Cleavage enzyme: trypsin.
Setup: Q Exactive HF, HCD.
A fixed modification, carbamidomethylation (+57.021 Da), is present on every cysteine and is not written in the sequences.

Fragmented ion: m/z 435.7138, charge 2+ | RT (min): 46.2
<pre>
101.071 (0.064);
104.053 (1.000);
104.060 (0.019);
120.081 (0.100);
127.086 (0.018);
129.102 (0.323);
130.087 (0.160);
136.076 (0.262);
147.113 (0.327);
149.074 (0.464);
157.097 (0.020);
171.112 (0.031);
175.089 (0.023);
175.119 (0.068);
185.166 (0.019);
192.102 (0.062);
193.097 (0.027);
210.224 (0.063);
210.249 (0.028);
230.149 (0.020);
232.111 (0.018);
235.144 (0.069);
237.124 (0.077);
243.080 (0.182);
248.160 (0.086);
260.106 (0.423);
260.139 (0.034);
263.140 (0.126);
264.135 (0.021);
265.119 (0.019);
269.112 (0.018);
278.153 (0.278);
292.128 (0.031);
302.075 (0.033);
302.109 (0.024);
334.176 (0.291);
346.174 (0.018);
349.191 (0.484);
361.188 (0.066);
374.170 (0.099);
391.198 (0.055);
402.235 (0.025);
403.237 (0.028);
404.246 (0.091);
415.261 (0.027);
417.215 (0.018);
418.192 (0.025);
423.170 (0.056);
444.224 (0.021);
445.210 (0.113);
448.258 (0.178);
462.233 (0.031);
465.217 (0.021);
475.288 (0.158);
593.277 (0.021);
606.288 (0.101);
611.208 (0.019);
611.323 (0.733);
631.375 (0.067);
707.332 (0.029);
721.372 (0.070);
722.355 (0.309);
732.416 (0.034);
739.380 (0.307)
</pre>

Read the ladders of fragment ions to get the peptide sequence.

Charge 2+ and m/z 435.7138 put the neutral mass of the precursor at 869.413 Da.

y fragments, read from the C-terminus, starting with one water and one proton (19.018):
y1 147.113: +128.095 = K
y2 278.153: +131.040 = M
y3 349.191: +71.038 = A
y4 448.258: +99.067 = V
y5 611.323: +163.065 = Y
y6 739.380: +128.057 = Q
Difference between MH+ and the last y ion: 131.04 = M

The b series goes from the N-terminus, and its starting value is a proton (1.007):
b2 260.106: +259.099 = a mass that would fit C(+57.02) + V, or M + Q
b3 423.170: +163.064 = Y
b5 593.277: +170.107 = a mass that would fit A + V, or G + L/I
What remains between the final b ion and the whole peptide (MH+, less water)? 259.13 = a mass that would fit K + M

The matched sequence, MQYVAMK, has a theoretical mass of 869.414 Da.

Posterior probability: 99%
Ion assignments:
104.053,imm. M
611.323,y_5
349.191,y_3
260.106,b_2
147.113,y_1
129.102,y_1-H2O
722.355,y_6-NH3
739.380,y_6
334.176,int. YVA
278.153,y_2
136.076,imm. Y
243.080,b_2-NH3
448.258,y_4
130.087,y_1-NH3
263.140,int. YV
235.144,int. YV-CO
101.071,imm. Q
423.170,b_3
391.198,int. QYV
462.233,int. QYVA
171.112,int. VA
292.128,int. QY
593.277,b_5
264.135,int. QY-CO
465.217,int. YVAM
232.111,a_2